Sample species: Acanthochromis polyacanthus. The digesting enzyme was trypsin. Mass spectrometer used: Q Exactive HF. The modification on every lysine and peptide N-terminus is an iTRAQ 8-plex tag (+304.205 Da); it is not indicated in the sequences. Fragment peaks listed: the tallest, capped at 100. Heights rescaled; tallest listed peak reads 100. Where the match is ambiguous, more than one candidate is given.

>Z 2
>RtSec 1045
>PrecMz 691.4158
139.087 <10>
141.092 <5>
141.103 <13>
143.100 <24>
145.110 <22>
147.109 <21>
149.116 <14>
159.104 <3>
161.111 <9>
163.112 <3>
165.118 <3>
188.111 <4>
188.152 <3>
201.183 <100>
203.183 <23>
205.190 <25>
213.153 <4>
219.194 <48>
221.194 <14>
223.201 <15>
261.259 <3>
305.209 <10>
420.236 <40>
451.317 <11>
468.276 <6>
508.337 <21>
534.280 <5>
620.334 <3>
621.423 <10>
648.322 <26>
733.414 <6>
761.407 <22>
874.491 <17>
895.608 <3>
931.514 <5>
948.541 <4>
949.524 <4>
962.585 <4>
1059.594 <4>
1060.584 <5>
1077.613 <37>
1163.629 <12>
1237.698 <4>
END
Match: DNNILGK
Posterior probability: 50%
Alternatives: DNNLLGK - 50%
Observed mass: 1380.817 Da
Peak annotations (first sequence):
305.209	cleaved tag
420.236	b1
451.317	y1
508.337	y2
534.280	b2
620.334	a3
621.423	y3
648.322	b3
733.414	a4
761.407	b4
874.491	b5
931.514	b6
962.585	y6